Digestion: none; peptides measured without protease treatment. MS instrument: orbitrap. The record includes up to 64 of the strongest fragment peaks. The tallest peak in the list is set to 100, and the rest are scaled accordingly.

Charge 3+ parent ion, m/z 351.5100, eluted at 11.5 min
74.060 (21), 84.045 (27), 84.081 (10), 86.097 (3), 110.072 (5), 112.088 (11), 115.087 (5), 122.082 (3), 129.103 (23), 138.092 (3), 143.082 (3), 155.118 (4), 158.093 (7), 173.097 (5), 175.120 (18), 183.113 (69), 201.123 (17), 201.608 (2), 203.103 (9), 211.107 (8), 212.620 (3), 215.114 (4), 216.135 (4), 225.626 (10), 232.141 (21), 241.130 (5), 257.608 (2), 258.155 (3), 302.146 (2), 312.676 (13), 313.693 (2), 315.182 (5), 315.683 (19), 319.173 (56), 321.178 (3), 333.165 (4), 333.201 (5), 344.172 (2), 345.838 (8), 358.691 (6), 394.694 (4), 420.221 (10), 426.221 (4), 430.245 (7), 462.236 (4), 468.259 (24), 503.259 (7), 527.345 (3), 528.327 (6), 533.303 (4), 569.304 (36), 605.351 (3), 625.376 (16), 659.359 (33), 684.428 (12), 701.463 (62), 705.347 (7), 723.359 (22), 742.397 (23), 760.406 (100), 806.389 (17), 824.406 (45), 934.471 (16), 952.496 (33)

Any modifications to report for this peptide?
Yes, namely oxidation on M5.

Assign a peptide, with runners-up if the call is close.
EVTRM(ox)TSGR - firm

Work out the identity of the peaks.
74.060	Imm-T
84.045	Imm-E-H2O
112.088	Imm-R-NH3
158.093	y1-NH3
175.120	y1
201.123	a2
201.608	y4-H2O++
211.107	b2-H2O
215.114	y2-NH3
232.141	y2
302.146	y3-NH3
319.173	y3
345.838	precursor-NH3+++
420.221	y4
430.245	y8-CH4SO++
462.236	y8++
468.259	b4-H2O
503.259	y5-CH4SO
569.304	b5-CH4SO
659.359	y6-CH4SO
705.347	y6-H2O
723.359	y6
760.406	y7-CH4SO
806.389	y7-H2O
824.406	y7

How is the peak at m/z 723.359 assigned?
m/z 723.359 = y6; the last 6 residues (RMTSGR), charge 1+.

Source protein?
Kelch-like ECH-associated protein 1 (KEAP1, Q14145), residues 593 to 601.